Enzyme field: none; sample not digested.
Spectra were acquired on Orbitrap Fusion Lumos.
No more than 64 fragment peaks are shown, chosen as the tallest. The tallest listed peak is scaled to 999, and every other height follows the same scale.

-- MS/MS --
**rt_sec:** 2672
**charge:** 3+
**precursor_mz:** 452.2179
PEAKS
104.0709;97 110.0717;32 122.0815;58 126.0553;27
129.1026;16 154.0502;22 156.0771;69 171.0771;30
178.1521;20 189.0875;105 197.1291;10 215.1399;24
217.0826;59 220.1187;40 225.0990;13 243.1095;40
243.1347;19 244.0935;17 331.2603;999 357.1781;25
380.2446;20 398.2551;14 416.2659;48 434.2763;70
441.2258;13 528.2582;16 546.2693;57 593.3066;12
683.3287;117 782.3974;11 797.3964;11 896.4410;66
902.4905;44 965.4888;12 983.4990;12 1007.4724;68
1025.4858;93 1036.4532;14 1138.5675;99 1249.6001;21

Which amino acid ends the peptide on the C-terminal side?
Histidine, H.

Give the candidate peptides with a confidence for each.
SEIENVHGFVSH
Estimated confidence: 0.99
Other possibilities: none

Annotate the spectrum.
110.0717  imm. H
156.0771  y1
189.0875  a2
217.0826  b2
225.0990  y2-H2O
243.1095  y2
357.1781  int IEN
441.2258  int VHGF
528.2582  y5-H2O
546.2693  y5
683.3287  y6
782.3974  y7
896.4410  y8
1007.4724  y9-H2O
1025.4858  y9
1138.5675  y10
1249.6001  y11-H2O

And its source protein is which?
Disks large homolog 1 (DLG1, Q12959), residues 143 to 154.

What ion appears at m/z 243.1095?
The peak at m/z 243.1095 is y2: the last 2 residues (SH), charge 1+.